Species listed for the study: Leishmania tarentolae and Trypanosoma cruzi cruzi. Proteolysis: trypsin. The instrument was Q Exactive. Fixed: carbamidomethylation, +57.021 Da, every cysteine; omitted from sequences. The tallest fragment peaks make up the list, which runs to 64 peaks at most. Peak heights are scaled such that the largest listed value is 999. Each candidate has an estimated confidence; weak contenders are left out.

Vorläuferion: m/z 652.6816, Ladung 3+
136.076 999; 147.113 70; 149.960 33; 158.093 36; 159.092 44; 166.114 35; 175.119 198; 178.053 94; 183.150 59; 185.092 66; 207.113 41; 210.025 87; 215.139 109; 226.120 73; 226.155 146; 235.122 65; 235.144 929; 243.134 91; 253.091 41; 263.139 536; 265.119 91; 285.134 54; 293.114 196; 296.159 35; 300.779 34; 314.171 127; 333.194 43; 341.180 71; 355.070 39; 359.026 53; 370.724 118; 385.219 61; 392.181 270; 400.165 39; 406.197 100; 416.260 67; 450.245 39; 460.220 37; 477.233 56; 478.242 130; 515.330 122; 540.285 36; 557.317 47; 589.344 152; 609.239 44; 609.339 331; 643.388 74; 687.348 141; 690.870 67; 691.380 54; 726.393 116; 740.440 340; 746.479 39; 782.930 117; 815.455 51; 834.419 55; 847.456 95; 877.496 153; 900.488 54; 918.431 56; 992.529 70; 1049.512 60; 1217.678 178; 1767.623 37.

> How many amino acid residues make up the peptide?
17 residues long.

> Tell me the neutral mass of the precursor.
1955.023 Da, where the mass equals 3 times (m/z − 1.00728).

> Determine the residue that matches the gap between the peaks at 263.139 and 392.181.
Peak-to-peak difference 129.042; matches glutamate (E), residue mass 129.043.

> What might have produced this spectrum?
1) VYELAYPKDHPQVAGIR [0.99]

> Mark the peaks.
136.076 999 Imm-Y; 147.113 70 unknown; 149.960 33 unknown; 158.093 36 y1-NH3; 159.092 44 unknown; 166.114 35 unknown; 175.119 198 y1; 178.053 94 unknown; 183.150 59 unknown; 185.092 66 unknown; 207.113 41 unknown; 210.025 87 unknown; 215.139 109 internal EL-CO; 226.120 73 internal PQ; 226.155 146 internal PK; 235.122 65 unknown; 235.144 929 a2; 243.134 91 internal EL; 253.091 41 internal DH; 263.139 536 b2; 265.119 91 internal YE-CO; 285.134 54 unknown; 293.114 196 internal YE; 296.159 35 internal ELA-H2O; 300.779 34 unknown; 314.171 127 internal ELA; 333.194 43 unknown; 341.180 71 internal PKD; 355.070 39 unknown; 359.026 53 unknown; 370.724 118 y7++; 385.219 61 unknown; 392.181 270 b3; 400.165 39 unknown; 406.197 100 internal YEL; 416.260 67 y4; 450.245 39 unknown; 460.220 37 unknown; 477.233 56 internal YELA; 478.242 130 internal PKDH; 515.330 122 y5; 540.285 36 unknown; 557.317 47 unknown; 589.344 152 unknown; 609.239 44 unknown; 609.339 331 y11++; 643.388 74 y6; 687.348 141 unknown; 690.870 67 y12++; 691.380 54 unknown; 726.393 116 y13++; 740.440 340 y7; 746.479 39 unknown; 782.930 117 y14++; 815.455 51 unknown; 834.419 55 unknown; 847.456 95 y15++; 877.496 153 y8; 900.488 54 unknown; 918.431 56 unknown; 992.529 70 y9; 1049.512 60 unknown; 1217.678 178 y11; 1767.623 37 unknown.